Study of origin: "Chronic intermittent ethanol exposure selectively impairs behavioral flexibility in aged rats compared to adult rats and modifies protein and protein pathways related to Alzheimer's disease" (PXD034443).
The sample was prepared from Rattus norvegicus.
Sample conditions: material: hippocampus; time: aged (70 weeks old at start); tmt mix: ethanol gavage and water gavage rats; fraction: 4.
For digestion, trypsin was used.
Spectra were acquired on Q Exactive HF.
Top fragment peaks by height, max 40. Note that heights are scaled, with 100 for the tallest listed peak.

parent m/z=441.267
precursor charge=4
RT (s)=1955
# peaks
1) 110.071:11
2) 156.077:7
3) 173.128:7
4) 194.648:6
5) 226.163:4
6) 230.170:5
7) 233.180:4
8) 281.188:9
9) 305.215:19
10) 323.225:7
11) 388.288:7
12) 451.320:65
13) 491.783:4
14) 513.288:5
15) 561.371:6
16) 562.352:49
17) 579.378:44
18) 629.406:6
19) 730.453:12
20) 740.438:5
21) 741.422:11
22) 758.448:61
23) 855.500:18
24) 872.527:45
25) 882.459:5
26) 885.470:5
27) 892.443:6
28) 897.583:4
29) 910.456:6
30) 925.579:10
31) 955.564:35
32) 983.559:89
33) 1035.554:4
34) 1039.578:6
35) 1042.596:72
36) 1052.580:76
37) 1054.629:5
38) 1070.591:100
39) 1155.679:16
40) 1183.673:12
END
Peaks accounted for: 451.320 -> y_1 +K[+304.2071], 226.163 -> y_1++, 579.378 -> y_2 +Q, 629.406 -> b_3 +[+304.2071]-RPA, 758.448 -> b_4 +E, 855.500 -> b_5 +P, 983.559 -> b_6 +Q, 1070.591 -> b_7 +S, 1183.673 -> b_8 +L, 561.371 -> y_2-H2O, 562.352 -> y_2-NH3, 740.438 -> b_4-H2O, 741.422 -> b_4-NH3, 1052.580 -> b_7-H2O, 730.453 -> a_4, 955.564 -> a_6, 1042.596 -> a_7, 1155.679 -> a_8, 305.215 -> intact tag
Possible identities:
#1 [+304.2071]-RPAEPQSLQK[+304.2071]: 0.99
Chemical formula: C65[13C]14H134N18[15N]4O22
Calculated monoisotopic mass: 1761.0394 Da
Source protein: Multiple C2 and transmembrane domain-containing protein 1 (Mctp1, D4ABL6)
Residues: 217-226
Observed mass: 1761.039 Da
Order not fixed by the main ion series: R1-A3